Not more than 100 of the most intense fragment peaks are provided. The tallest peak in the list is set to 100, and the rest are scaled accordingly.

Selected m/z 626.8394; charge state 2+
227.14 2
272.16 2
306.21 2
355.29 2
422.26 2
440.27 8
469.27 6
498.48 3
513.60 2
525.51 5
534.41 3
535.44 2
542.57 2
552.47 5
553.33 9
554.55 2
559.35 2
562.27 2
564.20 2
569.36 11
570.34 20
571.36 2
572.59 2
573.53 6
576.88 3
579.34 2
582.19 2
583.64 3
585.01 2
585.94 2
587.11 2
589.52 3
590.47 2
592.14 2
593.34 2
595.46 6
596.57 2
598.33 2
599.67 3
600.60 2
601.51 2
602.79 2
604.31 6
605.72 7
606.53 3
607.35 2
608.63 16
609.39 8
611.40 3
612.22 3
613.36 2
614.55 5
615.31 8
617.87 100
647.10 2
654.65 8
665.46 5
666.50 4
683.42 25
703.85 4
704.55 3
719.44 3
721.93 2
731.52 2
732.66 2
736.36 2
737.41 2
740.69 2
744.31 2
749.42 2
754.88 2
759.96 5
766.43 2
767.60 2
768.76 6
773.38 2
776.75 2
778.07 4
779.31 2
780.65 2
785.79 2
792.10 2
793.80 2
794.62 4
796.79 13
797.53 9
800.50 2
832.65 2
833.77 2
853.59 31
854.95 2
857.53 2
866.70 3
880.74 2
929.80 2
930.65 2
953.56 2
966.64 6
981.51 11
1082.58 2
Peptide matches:
1. QGTIGLITYMR	confident
PTMs: none
Molecular formula: C55H93N15O16S
Precursor error: -0.2 ppm
Bond coverage: 5 of 10
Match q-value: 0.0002
Measured neutral mass: 1251.664 Da
Residues the ladder does not order: Q1-G2, G5-T8, M10-R11
Interpreted peaks: 306.21 y2, 440.27 b5-17, 469.27 y3, 534.41 y9^2, 553.33 b6-17 or y4-17, 570.34 y4 or b6, 617.87 parent-18^2, 683.42 y5 or b7, 853.59 y7, 966.64 y8

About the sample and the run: Sample species: Staphylococcus aureus subsp. aureus str. Newman. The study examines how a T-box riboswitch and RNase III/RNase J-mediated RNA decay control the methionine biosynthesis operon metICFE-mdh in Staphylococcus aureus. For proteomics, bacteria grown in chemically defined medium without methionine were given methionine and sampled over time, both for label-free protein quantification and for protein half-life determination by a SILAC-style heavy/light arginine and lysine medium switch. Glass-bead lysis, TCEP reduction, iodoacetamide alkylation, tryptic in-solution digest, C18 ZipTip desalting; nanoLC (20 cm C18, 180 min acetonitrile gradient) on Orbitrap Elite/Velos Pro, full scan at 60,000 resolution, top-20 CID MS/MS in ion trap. The sample: strain: Newman; material: cells; medium: chemically defined medium without methionine; treatment: methionine addition after methionine deprivation; dose: 10 mM methionine; time: 60 min after methionine addition; method: Orbitrap Elite, label-free. Cleavage enzyme: trypsin. Ion dissociation was performed by CID. Expect fragment mass errors of up to 0.5 m/z.